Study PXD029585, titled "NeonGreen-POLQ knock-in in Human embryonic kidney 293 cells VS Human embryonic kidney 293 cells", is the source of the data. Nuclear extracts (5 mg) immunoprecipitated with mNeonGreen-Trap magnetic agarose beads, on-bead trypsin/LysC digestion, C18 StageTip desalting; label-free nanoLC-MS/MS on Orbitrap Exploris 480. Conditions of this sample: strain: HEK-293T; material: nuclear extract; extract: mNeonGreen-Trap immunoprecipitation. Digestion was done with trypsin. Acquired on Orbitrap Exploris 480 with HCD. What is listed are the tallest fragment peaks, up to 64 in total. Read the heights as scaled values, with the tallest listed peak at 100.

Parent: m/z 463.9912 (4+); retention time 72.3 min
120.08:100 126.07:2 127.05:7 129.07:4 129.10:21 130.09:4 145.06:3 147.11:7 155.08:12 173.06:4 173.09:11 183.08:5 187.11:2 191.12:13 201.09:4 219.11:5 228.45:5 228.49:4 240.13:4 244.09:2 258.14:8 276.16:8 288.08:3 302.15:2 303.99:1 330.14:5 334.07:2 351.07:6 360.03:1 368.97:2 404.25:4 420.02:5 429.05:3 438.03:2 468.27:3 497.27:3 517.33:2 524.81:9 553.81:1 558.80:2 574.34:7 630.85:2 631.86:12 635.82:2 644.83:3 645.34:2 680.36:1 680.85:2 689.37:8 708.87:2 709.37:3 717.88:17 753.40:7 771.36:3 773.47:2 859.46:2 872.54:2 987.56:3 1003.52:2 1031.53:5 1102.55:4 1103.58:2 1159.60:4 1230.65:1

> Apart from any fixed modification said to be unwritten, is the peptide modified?
Negative.

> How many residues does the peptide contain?
It has 16 residues.

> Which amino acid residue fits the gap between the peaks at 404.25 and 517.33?
The spacing of 113.08 matches leucine or isoleucine (L/I), whose residue mass is 113.08.

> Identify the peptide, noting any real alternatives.
* EAFAGDDVIRDFLKEK (prob. 0.99)

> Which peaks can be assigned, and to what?
147.11 [y1+], 276.16 [y2+], 404.25 [y3+], 517.33 [y4+], 468.27 [y7++], 524.81 [y8++], 574.34 [y9++], 631.86 [y10++], 689.37 [y11++], 717.88 [y12++], 753.40 [y13++], 201.09 [b2+], 129.10 [y1-H2O+], 130.09 [y1-NH3+], 258.14 [y2-H2O+], 680.85 [y11-NH3++], 708.87 [y12-H2O++], 709.37 [y12-NH3++], 183.08 [b2-H2O+], 330.14 [b3-H2O+], 173.09 [a2+], 129.07 [internal AG], 145.06 [internal GD-CO], 173.06 [internal GD], 191.12 [internal AF-CO], 219.11 [internal AF], 244.09 [internal AGD], 288.08 [internal GDD], 120.08 [imm F]